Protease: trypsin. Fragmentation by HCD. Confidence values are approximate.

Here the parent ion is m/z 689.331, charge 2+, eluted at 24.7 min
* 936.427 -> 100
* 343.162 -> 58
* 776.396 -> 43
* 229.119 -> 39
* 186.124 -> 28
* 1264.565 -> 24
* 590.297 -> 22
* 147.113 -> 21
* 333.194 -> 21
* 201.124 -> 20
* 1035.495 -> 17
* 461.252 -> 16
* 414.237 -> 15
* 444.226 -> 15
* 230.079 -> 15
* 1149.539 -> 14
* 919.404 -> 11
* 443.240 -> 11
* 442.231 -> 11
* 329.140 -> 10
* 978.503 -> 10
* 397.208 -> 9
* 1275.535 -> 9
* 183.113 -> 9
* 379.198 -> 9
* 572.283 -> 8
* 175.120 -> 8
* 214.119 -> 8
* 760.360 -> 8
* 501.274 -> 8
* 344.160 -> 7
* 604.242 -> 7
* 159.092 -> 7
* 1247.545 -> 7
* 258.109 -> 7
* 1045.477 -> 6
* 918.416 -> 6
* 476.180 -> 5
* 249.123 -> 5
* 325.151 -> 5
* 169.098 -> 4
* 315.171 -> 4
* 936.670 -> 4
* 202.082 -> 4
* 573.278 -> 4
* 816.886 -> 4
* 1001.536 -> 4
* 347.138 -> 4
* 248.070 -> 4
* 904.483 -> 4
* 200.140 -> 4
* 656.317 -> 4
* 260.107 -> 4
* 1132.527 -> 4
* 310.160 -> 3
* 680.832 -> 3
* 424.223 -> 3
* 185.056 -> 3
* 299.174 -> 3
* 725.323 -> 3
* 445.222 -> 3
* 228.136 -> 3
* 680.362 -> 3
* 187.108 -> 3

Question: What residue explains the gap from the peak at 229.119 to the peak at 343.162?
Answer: A difference of 114.043 is observed; it matches asparagine (N), residue mass 114.043.

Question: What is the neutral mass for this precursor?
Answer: Take the m/z, subtract 1.00728, multiply what remains by 2, and you get 1376.647 Da.

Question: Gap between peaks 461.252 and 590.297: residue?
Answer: Here the gap is 129.045, a match for glutamate (E) with its residue mass of 129.043.

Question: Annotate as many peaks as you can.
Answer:
147.113  y1+ +K
333.194  y2+ +W
461.252  y3+ +Q
590.297  y4+ +E
776.396  y6+ +SV
936.427  y7+ +C(cam)
1035.495  y8+ +V
1149.539  y9+ +N
1264.565  y10+ +D
229.119  b2+ +ID
343.162  b3+ +N
442.231  b4+ +V
443.240  y3-H2O+
444.226  y3-NH3+
572.283  y4-H2O+
918.416  y7-H2O+
919.404  y7-NH3+
1247.545  y10-NH3+
325.151  b3-H2O+
424.223  b4-H2O+
201.124  a2+
414.237  a4+
169.098  SV-H2O internal
186.124  NV-CO internal
187.108  SV internal
202.082  DN-CO internal
214.119  NV internal
230.079  DN internal
248.070  C(cam)S internal
258.109  EQ internal
260.107  VC(cam) internal
347.138  VC(cam)S internal
476.180  C(cam)SVE internal
159.092  immonium W

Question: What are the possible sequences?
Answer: IDNVC(cam)SVEQWK
Confidence: 0.99